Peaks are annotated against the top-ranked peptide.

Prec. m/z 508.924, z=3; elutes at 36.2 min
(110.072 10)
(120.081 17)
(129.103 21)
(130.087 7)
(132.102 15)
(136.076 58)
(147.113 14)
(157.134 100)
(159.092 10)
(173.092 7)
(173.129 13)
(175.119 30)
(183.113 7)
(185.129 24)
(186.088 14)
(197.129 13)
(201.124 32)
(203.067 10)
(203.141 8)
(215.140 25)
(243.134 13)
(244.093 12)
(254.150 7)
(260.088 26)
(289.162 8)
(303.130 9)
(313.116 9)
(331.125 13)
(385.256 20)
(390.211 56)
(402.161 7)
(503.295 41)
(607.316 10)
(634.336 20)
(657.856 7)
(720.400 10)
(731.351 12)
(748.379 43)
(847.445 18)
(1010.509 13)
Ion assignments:
m/z 157.134: a2
m/z 136.076: imm(Y)
m/z 390.211: y3
m/z 748.379: y6
m/z 503.295: y4
m/z 201.124: int. IS
m/z 175.119: y1
m/z 260.088: int. SDG
m/z 215.140: int. LT
m/z 185.129: b2
m/z 634.336: y5
m/z 847.445: y7
m/z 173.129: int. IS-CO
m/z 197.129: int. LT-H2O
m/z 331.125: int. SDGA
m/z 1010.509: y8
m/z 244.093: int. DGA
m/z 731.351: y6-NH3
m/z 203.067: int. SD
m/z 289.162: y2
m/z 254.150: b3-H2O
m/z 183.113: int. IS-H2O
Best candidate: AISDGAYVNMLTNR
Confidence: firm, 99%
Modified residues: none
Elemental formula: C64H105N19O22S
Share of listed intensity explained: 74%
Protein: Myosin heavy chain isoform L (Mhc, A0A1P8BK09)
Precursor neutral mass: 1523.750 Da
Termini: one end was not made by the enzyme
Order not fixed by the main ion series: A1-I2, S3-A6

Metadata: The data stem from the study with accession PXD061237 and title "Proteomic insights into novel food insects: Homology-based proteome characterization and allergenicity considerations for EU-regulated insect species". Six edible insect species were profiled by nanoflow LC-MS/MS to build homology-based protein databases and detect allergens. The design compares species rather than treatments. Sample conditions: material: dried whole insect powder. Enzymatic digestion was performed using trypsin. MS used: Q Exactive HF.